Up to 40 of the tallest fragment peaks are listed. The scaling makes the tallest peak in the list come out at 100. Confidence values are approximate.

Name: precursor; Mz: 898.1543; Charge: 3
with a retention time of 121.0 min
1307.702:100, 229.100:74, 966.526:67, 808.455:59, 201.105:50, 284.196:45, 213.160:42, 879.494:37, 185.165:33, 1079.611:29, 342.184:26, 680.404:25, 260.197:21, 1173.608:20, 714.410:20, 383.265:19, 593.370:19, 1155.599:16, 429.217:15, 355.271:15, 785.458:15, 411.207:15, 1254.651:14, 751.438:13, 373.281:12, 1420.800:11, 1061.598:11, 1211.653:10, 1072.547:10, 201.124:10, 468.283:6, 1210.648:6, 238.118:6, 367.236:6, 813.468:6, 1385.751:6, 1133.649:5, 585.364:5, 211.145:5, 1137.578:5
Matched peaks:
260.197	y2 +LK
373.281	y3 +L
593.370	y5 +GY
680.404	y6 +S
751.438	y7 +A
808.455	y8 +G
879.494	y9 +A
966.526	y10 +S
1079.611	y11 +L
1210.648	y12 +M
1307.702	y13 +P
1420.800	y14 +L
1155.599	y23 2+
213.160	b2 +VL
284.196	b3 +A
383.265	b4 +V
585.364	b6 +TT
813.468	b8 +LD
1072.547	b11 +GSD
1173.608	b12 +T
1385.751	b14 +VL
355.271	y3-H2O
1061.598	y11-H2O
1254.651	b13-H2O
185.165	a2
201.105	int. PM-CO
201.124	int. VT
211.145	int. LP
229.100	int. PM
342.184	int. LPM
429.217	int. PMLS
ID: VLAVTTLDGSDTVLPMLSAGASGYLLK
Match confidence: firm, 99%
Modifications: none
Bonds covered: 19 of 26
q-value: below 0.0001
Neutral mass: 2691.441 Da

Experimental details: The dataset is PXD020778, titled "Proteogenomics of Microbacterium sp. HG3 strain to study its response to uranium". The sample originates from Microbacterium sp. Conditions of this sample: strain: HG3. Proteolytic enzyme: trypsin. Instrument = Q Exactive HF.